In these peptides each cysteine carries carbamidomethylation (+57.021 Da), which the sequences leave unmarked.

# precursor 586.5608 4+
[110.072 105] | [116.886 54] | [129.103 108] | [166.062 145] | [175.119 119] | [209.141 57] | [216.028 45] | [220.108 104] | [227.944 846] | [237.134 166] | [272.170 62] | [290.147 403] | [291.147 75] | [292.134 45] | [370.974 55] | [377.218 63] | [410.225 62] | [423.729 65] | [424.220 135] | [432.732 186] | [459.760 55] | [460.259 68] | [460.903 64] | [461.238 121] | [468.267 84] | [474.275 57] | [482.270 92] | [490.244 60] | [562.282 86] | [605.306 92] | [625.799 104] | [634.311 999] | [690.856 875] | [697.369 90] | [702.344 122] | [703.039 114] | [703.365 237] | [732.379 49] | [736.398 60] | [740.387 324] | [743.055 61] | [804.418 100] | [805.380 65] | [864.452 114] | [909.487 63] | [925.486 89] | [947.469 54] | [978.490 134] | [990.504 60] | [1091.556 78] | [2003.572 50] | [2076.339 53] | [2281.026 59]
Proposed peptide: VHKEIEQVIGSHRQPSLDDR
Conf.: 99%
Other possibilities: nothing close
PTMs: none
Chemical formula: C99H163N33O33
Mass error: +2.1 ppm
Cleavages seen: 10 of 19
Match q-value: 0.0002
From protein: Cytochrome P450 (LOC101712634, G5C9V9)
Residues: 324-343
Species: Heterocephalus glaber
Measured neutral mass: 2342.214 Da
Fragment matches: 634.311 = y11^2+ | 690.856 = y12^2+ | 290.147 = y2 | 740.387 = y13^2+ | 432.732 = b7^2+ | 237.134 = b2 | 424.220 = b7-17^2+ | 702.344 = y6 | 175.119 = y1 | 703.039 = y18^3+ | 864.452 = b7 | 110.072 = H immonium | 625.799 = y11-17^2+ | 804.418 = y14^2+ | 482.270 = b8^2+ | 925.486 = y16^2+ | 562.282 = y9^2+ | 423.729 = b7-18^2+ | 460.903 = y12^3+ | 736.398 = b6 | 209.141 = a2

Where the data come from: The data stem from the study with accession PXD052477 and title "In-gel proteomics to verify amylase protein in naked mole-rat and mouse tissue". The study's record names Mus musculus and Heterocephalus glaber. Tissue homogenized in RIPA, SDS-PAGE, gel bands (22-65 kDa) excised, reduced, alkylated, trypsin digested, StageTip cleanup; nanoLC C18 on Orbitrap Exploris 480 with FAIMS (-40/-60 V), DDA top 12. Recorded for this sample: extract: in-gel tryptic digest. For digestion, trypsin was used. The instrument was Orbitrap Exploris 480, and the fragmentation method was HCD.